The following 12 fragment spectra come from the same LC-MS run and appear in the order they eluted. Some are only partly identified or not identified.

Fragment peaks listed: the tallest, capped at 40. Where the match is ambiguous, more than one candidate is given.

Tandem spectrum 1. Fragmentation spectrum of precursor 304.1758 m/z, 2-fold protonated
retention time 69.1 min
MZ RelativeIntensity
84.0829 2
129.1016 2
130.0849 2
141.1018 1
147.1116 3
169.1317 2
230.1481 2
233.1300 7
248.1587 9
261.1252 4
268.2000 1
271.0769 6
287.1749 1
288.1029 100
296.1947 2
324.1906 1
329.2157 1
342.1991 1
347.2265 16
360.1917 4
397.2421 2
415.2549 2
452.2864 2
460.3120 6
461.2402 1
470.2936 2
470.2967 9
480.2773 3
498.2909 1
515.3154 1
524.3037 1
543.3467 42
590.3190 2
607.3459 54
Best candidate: no confident match
Neutral mass: 606.337 Da

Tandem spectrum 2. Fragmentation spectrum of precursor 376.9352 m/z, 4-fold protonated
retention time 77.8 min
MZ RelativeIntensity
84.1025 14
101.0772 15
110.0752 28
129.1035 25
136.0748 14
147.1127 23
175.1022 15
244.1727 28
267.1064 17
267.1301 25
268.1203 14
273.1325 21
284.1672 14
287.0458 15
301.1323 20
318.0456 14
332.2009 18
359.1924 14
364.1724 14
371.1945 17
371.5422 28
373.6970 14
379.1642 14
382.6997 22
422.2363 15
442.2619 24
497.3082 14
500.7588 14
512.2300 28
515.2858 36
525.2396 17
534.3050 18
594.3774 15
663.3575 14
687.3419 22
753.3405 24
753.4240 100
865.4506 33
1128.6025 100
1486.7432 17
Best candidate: HYPNQTTELHHK
Confidence: near certain
Alternatives: n/a
Mods: none
Formula: C66H97N21O20
Intensity explained: 26%
Neutral mass: 1503.712 Da
Order taken from the database: H1-Y2, P3-N4, L9-H10
Peak labels: y1-18 (129.1035); immonium Y (136.0748); y1 (147.1127); a2 (273.1325); y2 (284.1672); b2 (301.1323); y6-18(2+) (373.6970); y6(2+) (382.6997); b4 (512.2300); y4 (534.3050); y5 (663.3575); y7 (865.4506)

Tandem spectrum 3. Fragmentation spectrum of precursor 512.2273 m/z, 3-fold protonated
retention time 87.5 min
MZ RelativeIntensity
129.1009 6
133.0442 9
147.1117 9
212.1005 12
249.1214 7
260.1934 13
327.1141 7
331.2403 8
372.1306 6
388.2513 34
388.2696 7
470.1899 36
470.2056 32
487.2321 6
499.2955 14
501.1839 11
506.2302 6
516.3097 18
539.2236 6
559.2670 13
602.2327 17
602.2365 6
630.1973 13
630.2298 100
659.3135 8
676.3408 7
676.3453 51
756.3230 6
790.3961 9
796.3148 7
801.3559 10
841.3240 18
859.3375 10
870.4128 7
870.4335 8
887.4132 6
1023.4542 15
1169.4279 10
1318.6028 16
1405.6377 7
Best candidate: ESDRC[Carbamidomethyl]PNC[Carbamidomethyl]QGALK
Confidence: near certain
Alternatives: n/a
Mods: carbamidomethylation on C5 and carbamidomethylation on C8
Formula: C59H99N21O23S2
Intensity explained: 65%
Neutral mass: 1533.660 Da
Order taken from the database: D3-P6
Peak labels: y1-18 (129.1009); immonium C(cam) (133.0442); y1 (147.1117); y2 (260.1934); y3 (331.2403); y4 (388.2513); b4-18 (470.2056); y5-17 (499.2955); b8-18(2+) (501.1839); parent-18(3+) (506.2302); y5 (516.3097); b5-18 (630.2298); y6-17 (659.3135); y6 (676.3453); y7 (790.3961); b7-18 (841.3240); b7 (859.3375); y8-17 (870.4128); y11 (1318.6028); y12 (1405.6377)

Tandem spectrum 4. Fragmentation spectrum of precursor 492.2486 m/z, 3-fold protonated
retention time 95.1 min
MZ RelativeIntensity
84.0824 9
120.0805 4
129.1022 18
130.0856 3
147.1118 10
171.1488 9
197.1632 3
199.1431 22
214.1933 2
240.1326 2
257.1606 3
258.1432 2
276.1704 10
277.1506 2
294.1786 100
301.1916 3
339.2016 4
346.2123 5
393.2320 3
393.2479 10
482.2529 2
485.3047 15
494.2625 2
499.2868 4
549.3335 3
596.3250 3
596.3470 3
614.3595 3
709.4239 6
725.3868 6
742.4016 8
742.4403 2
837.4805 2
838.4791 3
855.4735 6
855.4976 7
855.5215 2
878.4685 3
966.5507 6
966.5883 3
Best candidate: no confident match
Neutral mass: 1473.724 Da

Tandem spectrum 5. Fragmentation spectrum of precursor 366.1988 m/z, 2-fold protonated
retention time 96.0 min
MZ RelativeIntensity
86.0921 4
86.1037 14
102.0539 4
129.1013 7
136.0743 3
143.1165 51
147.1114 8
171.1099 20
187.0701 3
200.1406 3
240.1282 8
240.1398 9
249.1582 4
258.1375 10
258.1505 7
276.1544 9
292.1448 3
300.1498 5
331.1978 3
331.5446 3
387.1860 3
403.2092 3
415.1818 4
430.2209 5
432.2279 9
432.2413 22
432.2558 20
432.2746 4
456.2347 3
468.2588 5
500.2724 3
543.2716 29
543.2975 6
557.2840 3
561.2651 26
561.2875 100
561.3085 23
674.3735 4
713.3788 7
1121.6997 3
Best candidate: GLEGVEK
Confidence: very likely
Alternatives: n/a
Mods: none
Formula: C31H54N8O12
Intensity explained: 61%
Neutral mass: 730.383 Da
Order taken from the database: G4-V5
Peak labels: immonium E (102.0539); y1-18 (129.1013); a2 (143.1165); y1 (147.1114); b2 (171.1099); internal-EG (187.0701); y2-18 (258.1375); y2 (276.1544); b3 (300.1498); internal-EGVE (415.1818); y4 (432.2413); b5 (456.2347); y5-18 (543.2716); y5 (561.2875); y6 (674.3735)

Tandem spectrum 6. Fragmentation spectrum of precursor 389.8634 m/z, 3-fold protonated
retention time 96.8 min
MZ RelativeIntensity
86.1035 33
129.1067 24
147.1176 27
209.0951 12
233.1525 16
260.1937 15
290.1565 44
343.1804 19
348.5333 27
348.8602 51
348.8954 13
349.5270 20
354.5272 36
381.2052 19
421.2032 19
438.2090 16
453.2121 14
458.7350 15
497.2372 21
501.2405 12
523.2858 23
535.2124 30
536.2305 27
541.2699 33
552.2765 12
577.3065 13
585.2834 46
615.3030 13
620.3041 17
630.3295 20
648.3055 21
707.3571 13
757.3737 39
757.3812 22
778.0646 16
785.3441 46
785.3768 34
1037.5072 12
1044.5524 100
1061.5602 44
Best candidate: no peptide assigned
Neutral mass: 1166.568 Da

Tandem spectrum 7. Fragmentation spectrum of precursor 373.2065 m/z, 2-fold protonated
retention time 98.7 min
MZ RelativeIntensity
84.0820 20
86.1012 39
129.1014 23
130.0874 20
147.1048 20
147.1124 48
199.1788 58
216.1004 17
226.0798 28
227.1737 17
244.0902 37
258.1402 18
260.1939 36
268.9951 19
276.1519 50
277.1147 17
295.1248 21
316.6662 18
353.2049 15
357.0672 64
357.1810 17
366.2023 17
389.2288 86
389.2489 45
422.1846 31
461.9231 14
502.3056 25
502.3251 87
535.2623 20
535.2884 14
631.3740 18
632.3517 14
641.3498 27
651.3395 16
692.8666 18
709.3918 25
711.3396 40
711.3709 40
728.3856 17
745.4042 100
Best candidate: GGELELK
Confidence: likely
Alternatives: n/a
Neutral mass: 744.398 Da
Peak labels: immonium K-17 (84.0820); y1-18 (129.1014); y1-17 (130.0874); y1 (147.1124); a3 (216.1004); b3-18 (226.0798); b3 (244.0902); y2 (260.1939); b4 (357.1810); y4 (502.3251); y5 (631.3740); parent (745.4042)

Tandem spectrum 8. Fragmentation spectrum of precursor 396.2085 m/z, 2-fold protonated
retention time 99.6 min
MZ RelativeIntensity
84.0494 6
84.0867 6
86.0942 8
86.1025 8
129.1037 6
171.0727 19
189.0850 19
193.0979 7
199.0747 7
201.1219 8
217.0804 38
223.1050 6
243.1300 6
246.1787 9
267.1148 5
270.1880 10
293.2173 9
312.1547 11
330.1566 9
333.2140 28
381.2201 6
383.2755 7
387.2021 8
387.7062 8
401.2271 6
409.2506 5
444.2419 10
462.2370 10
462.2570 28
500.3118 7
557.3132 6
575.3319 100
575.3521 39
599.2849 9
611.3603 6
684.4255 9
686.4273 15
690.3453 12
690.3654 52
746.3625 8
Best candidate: TDIESVK
Confidence: likely
Alternatives: n/a
Neutral mass: 790.402 Da
Peak labels: immonium L/I (86.0942); a2 (189.0850); b2-18 (199.0747); b2 (217.0804); y2 (246.1787); b3-18 (312.1547); y3 (333.2140); parent-18(2+) (387.2021); y4-18 (444.2419); y4 (462.2570); y5 (575.3319); y6 (690.3654)

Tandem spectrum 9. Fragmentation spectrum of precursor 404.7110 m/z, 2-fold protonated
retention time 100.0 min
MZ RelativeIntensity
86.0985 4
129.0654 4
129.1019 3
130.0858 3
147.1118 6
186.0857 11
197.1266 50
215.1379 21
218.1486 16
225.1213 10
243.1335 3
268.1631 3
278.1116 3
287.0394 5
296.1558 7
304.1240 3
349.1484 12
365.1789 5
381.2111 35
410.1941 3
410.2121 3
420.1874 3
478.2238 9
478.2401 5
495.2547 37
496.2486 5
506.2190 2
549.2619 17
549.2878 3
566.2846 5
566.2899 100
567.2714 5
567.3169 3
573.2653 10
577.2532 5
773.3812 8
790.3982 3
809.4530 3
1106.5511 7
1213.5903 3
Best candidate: EIANYAK
Confidence: very likely
Alternatives: n/a
Mods: none
Formula: C36H57N9O12
Intensity explained: 69%
Neutral mass: 807.407 Da
Order taken from the database: E1-I2
Peak labels: y1-18 (129.1019); y1-17 (130.0858); y1 (147.1118); internal-AN (186.0857); a2 (215.1379); y2 (218.1486); b2-18 (225.1213); b2 (243.1335); internal-NY (278.1116); b3-18 (296.1558); internal-ANY (349.1484); y3 (381.2111); internal-ANYA (420.1874); y4-17 (478.2238); y4 (495.2547); y5-17 (549.2619); y5 (566.2899); b5-18 (573.2653)

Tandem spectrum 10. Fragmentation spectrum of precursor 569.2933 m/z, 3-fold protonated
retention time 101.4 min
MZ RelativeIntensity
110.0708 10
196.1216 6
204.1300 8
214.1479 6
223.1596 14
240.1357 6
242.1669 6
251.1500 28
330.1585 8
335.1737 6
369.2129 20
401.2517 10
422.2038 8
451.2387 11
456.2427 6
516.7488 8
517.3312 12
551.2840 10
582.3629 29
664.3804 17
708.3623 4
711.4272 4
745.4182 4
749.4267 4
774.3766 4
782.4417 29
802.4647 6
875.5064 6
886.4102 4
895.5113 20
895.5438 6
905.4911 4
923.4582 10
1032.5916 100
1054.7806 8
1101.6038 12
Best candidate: unknown
Neutral mass: 1704.858 Da

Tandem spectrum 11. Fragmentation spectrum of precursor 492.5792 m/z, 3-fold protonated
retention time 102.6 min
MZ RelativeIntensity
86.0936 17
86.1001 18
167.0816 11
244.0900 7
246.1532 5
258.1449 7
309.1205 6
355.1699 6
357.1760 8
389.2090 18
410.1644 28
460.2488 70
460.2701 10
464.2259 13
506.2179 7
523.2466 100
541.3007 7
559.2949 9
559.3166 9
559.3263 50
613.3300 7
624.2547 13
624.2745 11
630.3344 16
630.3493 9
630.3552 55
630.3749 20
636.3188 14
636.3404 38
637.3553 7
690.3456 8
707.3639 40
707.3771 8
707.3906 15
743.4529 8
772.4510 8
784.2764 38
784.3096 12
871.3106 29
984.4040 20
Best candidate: unassigned
Neutral mass: 1474.716 Da

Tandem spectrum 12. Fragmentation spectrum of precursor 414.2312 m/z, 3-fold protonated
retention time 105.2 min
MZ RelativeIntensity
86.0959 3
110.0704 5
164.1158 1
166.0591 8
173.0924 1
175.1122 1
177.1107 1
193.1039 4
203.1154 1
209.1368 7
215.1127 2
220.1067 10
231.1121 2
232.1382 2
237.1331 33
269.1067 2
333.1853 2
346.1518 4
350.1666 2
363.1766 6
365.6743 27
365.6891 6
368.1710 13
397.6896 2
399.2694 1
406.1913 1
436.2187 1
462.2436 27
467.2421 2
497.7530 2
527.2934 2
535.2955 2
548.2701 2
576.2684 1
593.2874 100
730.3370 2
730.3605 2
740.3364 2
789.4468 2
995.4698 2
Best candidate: unassigned
Neutral mass: 1239.672 Da

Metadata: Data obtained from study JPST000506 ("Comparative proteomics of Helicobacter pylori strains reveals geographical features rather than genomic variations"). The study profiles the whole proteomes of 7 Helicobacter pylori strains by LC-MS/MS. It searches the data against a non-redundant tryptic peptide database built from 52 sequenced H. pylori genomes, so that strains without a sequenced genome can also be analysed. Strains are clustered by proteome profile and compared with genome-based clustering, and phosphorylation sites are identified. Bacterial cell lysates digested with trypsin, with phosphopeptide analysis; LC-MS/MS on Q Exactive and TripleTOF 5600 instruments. Sample details: organism: Helicobacter pylori. Proteins were proteolysed with trypsin.